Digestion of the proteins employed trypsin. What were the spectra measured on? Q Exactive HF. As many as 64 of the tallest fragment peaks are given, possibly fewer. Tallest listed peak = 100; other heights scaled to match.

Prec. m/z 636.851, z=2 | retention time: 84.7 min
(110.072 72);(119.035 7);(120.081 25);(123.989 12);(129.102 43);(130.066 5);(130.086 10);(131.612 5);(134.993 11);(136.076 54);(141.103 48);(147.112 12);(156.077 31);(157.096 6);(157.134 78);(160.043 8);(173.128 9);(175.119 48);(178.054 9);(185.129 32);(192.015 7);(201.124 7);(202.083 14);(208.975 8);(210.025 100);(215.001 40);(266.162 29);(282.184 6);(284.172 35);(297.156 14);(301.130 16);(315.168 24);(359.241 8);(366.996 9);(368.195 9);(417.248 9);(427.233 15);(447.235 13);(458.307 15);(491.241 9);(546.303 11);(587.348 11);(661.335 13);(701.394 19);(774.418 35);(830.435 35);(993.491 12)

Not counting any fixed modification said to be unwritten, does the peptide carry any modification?
The answer is no.

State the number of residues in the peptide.
It contains 11 residues.

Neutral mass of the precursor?
First m/z − 1.00728, then × 2: 1271.687 Da.

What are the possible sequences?
1) AINSLIDVYHK - 99%

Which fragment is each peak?
m/z 147.11: y_1
m/z 284.17: y_2
m/z 447.24: y_3
m/z 546.30: y_4
m/z 661.34: y_5
m/z 774.42: y_6
m/z 185.13: b_2
m/z 129.10: y_1-H2O
m/z 130.09: y_1-NH3
m/z 266.16: y_2-H2O
m/z 368.20: b_4-H2O
m/z 157.13: a_2
m/z 297.16: INS-H2O internal
m/z 315.17: INS internal
m/z 110.07: imm H
m/z 136.08: imm Y

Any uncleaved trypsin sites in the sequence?
Zero.

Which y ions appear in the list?
y1, y2, y3, y4, y5 and y6.

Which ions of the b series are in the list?
b2.

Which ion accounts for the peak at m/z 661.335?
m/z: 661.335 | Ion: y_5 | Description: the last 5 residues (DVYHK), charge 1+